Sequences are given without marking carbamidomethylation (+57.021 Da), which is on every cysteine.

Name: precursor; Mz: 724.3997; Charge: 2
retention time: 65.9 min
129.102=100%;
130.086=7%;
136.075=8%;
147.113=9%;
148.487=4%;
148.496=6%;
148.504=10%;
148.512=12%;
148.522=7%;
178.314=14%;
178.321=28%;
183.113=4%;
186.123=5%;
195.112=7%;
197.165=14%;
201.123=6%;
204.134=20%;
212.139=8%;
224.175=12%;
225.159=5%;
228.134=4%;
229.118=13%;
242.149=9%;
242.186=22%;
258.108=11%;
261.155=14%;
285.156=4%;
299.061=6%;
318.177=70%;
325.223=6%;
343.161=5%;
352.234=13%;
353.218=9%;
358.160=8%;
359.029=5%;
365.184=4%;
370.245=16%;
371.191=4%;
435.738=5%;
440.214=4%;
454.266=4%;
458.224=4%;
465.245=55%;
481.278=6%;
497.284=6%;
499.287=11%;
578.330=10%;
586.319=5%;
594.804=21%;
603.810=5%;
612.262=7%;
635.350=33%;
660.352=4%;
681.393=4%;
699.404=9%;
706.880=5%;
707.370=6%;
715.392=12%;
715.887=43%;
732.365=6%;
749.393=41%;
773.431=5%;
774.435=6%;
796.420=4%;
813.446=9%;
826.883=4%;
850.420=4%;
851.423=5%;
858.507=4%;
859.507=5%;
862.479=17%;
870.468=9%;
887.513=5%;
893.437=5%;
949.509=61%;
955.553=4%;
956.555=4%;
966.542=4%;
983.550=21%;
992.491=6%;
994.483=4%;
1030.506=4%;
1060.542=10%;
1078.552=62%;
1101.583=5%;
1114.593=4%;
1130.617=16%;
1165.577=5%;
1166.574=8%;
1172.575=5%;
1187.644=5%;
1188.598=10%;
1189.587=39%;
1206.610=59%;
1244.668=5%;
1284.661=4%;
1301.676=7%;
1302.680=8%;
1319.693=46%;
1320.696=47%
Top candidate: KLQESLNGLFGGGK
Est. probability: 0.99
PTMs: none
Formula: C64H106N18O20
Error: +1.2 ppm
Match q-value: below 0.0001
Neutral mass: 1446.785 Da
Labelled peaks:
y1: 147.113
y2: 204.134
y3: 261.155
y4: 318.177
y5: 465.245
y6: 578.330
y7: 635.350
y8: 749.393
y9: 862.479
y10: 949.509
y11: 1078.552
y12: 1206.610
y12²⁺: 603.810
y13: 1319.693
y13²⁺: 660.352
b2: 242.186
b3: 370.245
b4: 499.287
b5: 586.319
b6: 699.404
b7: 813.446
b8: 870.468
b8²⁺: 435.738
b9: 983.550
b10: 1130.617
b11: 1187.644
b12: 1244.668
b13: 1301.676
y1-H2O: 129.102
y1-NH3: 130.086
y2-H2O: 186.123
y8-NH3: 732.365
y11-H2O: 1060.542
y12-H2O: 1188.598
y12-NH3: 1189.587
y12-H2O²⁺: 594.804
y13-NH3: 1302.680
b2-H2O: 224.175
b2-NH3: 225.159
b3-H2O: 352.234
b3-NH3: 353.218
b4-H2O: 481.278
b6-H2O: 681.393
b7-NH3: 796.420
b13-NH3: 1284.661
a9: 955.553
precursor-H2O²⁺: 715.392
precursor-NH3²⁺: 715.887
internal SL-H2O: 183.113
internal SL: 201.123
internal LN: 228.134
internal LQ: 242.149
internal QE: 258.108
internal LNG: 285.156
internal LQE: 371.191
internal LQES: 458.224
a9 isotope: 956.555
y13 isotope: 1320.696

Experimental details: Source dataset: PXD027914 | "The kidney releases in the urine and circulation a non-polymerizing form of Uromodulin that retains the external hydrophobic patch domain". Sample details: organism: Homo sapiens; method: Orbitrap Fusion Lumos, trypsin digest, EThcD. Peptides were generated by digestion with trypsin. Ion dissociation was performed by HCD.